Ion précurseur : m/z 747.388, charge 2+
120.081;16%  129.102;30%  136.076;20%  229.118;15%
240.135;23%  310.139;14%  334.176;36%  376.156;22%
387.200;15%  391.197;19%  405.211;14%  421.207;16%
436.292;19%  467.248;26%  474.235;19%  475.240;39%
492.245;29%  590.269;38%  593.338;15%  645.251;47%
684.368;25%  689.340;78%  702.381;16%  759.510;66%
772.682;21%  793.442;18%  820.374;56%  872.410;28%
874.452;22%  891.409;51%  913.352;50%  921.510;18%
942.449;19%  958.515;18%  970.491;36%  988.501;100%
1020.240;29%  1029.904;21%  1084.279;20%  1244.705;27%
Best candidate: EKFSPLTANLM[Oxidation]NL
Certainty: very likely
Mods: oxidation on M11; Chemical formula: C66H108N16O21S; Share of listed intensity explained: 30%; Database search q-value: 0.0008; Measured neutral mass: 1492.761 Da; Order not fixed by the main ion series: E1-F3, P5-L6, T7-A8, L10-L13
Peaks accounted for: 405.211 b3, 492.245 b4, 702.381 b6, 874.452 b8, 988.501 b9, 229.118 y2-NH3, 376.156 y3-NH3, 240.135 b2-H2O, 387.200 b3-H2O, 474.235 b4-H2O, 684.368 b6-H2O, 970.491 b9-H2O, 120.081 Imm-F

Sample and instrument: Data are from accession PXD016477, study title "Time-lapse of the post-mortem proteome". The sample was sourced from Mus musculus. Dentaries cleaned, crushed, HCl-demineralised; pellet resuspended in ammonium bicarbonate/DTT/urea, trypsin digested; nano-LC C18 120 min gradient on Q Exactive, DDA top-10, label-free spectral counting. The sample: strain: CBB6F1; material: mandible (dentary); genotype: wild type; treatment: post-mortem at 21 °C; time: 24 h post-mortem. Cleavage enzyme: trypsin. Recorded on Q Exactive.